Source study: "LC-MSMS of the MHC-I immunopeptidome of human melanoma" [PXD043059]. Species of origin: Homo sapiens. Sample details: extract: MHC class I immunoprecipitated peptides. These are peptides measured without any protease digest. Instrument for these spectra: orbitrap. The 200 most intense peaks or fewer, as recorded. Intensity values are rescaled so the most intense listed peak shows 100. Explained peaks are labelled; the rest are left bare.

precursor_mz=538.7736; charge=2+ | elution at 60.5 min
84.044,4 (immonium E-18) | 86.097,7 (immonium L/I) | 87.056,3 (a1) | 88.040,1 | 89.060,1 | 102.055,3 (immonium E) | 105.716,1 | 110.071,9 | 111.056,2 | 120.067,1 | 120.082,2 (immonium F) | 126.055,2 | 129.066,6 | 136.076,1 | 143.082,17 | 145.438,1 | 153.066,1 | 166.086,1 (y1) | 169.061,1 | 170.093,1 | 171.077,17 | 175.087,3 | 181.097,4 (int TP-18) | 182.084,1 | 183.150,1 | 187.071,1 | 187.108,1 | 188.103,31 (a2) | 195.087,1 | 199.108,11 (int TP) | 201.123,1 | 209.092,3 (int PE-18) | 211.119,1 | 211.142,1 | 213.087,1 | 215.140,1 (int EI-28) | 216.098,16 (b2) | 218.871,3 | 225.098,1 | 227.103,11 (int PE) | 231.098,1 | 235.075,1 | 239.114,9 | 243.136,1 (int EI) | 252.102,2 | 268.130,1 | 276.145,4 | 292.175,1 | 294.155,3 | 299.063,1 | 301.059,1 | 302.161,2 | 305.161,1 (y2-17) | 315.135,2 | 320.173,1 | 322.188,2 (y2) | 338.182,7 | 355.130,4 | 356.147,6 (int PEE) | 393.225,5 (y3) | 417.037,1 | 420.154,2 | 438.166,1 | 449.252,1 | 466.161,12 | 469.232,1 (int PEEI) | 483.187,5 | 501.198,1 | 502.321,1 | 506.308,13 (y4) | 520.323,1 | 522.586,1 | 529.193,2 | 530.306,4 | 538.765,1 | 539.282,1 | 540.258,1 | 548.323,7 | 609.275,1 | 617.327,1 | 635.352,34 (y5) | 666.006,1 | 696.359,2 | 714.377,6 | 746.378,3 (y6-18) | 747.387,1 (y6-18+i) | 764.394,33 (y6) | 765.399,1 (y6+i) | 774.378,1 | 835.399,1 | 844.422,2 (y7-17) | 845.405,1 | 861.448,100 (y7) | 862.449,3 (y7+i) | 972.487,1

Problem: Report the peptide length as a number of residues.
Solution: Residue count: 9.

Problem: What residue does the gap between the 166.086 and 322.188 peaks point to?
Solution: It works out to 156.102, which fits arginine (R) (residue mass 156.101).

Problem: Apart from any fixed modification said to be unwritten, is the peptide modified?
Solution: No modification to report.

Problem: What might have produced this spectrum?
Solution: NTPEEIARF, probability 0.99

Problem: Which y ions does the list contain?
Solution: y1, y2, y3, y4, y5, y6 and y7.

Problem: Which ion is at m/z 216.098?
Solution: Identity of m/z 216.098: b2 - the first 2 residues (NT), charge 1+.

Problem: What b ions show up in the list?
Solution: b2.